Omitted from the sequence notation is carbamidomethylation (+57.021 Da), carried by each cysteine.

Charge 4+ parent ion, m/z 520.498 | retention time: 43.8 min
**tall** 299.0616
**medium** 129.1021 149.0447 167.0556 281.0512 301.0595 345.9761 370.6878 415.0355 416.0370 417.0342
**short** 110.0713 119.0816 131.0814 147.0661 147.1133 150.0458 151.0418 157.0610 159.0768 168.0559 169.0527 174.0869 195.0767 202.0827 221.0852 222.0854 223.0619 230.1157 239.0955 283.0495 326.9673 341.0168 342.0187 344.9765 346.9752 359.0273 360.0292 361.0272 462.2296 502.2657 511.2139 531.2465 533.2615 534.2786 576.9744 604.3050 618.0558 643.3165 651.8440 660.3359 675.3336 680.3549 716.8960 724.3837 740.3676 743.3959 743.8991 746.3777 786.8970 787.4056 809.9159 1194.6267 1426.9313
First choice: NSASM(+15.99)SPGHPTHLAAAASAER
ID confidence: 90%
Mods: oxidation on M5
Chemical formula: C84H135N29O31S
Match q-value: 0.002
Neutral mass: 2077.963 Da
Peak annotations: 110.0713 is immonium H | 675.3336 is y7 | 746.3777 is y8 | 462.2296 is y4 | 1194.6267 is y12 | 787.4056 is y16^2 M+1 | 174.0869 is a2 | 604.3050 is y6 | 533.2615 is y5 | 202.0827 is b2 | 786.8970 is y16^2

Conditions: The sample was digested using trypsin. Fragmentation: HCD.